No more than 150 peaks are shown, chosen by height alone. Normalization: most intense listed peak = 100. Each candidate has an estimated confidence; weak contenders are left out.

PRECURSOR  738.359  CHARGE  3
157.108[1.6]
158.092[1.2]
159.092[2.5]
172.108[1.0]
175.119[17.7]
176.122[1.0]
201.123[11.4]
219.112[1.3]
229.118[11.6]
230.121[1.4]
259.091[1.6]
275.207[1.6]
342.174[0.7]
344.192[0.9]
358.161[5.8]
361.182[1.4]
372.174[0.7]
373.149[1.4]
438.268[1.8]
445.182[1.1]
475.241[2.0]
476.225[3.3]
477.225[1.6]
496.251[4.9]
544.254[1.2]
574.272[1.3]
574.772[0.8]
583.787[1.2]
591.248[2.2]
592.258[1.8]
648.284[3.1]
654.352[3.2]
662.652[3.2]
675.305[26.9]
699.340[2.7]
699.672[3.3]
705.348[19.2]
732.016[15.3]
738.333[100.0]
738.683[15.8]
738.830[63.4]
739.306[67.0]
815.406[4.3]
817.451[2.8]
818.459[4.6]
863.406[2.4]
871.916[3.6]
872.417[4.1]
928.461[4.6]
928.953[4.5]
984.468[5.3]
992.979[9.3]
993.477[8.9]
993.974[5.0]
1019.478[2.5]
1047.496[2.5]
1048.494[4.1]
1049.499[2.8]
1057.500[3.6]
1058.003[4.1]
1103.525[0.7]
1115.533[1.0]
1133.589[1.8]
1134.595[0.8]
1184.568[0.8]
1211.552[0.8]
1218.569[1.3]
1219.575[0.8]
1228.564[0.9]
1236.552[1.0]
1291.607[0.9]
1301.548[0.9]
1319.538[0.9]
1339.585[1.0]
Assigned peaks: 229.118 -> b2, 201.123 -> a2, 992.979 -> y15++, 993.477 -> y15++ isotope, 358.161 -> b3, 984.468 -> y15-NH3++, 993.974 -> y15++ 2nd isotope, 928.461 -> y14++, 1058.003 -> y16++ isotope, 1048.494 -> y16-H2O++, 872.417 -> y13++ isotope, 871.916 -> y13++, 1057.500 -> y16++, 654.352 -> y5, 159.092 -> imm. W, 863.406 -> y13-NH3++, 438.268 -> y3, 275.207 -> y2, 230.121 -> b2 isotope, 1218.569 -> b10-H2O, 1211.552 -> y9-NH3, 1219.575 -> b10-H2O isotope, 372.174 -> EEL internal
Candidates:
1) VEELEQEKNHWHSEYKK: 99%
Modified residues: none | Molecular formula: C98H145N27O32 | Calculated monoisotopic mass: 2212.0549 Da | Backbone bonds with an ion: 7 of 16 | Organism: Mus musculus | Residues the ladder does not order: E5-H12, S13-E14

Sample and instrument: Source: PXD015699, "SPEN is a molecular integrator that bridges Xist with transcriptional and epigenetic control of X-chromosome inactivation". The sample derives from Mus musculus. The sample: material: nuclear extract; extract: GFP-trap immunoprecipitate. Digestion of the proteins employed trypsin. Fragmentation was carried out by HCD, with Q Exactive HF-X as the instrument.